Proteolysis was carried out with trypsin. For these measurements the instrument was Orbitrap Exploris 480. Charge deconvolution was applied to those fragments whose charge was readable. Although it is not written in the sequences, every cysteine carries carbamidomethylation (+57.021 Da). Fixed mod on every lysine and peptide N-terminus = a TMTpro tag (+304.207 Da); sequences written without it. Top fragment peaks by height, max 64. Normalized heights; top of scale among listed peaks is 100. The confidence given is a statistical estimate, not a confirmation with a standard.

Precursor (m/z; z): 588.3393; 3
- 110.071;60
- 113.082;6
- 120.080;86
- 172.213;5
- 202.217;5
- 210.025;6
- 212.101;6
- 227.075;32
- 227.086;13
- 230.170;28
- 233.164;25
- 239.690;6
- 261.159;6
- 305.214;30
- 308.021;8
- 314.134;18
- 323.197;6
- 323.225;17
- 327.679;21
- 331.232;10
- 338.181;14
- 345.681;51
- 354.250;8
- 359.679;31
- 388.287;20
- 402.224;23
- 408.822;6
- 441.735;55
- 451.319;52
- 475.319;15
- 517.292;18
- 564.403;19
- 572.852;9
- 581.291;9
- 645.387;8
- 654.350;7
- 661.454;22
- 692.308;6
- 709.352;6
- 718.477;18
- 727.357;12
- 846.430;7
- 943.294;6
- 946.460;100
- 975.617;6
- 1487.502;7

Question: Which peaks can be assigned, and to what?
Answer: {"946.460": "b5", "110.071": "Imm-H", "451.319": "y1", "359.679": "b3++", "305.214": "cleaved tag", "661.454": "y3", "564.403": "y2", "718.477": "y4", "517.292": "b2-CH4SO", "331.232": "y3++", "581.291": "b2", "654.350": "b3-CH4SO"}

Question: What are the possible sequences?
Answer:
1. M[+15.9949]EHLDVGPLK (confidence 99%)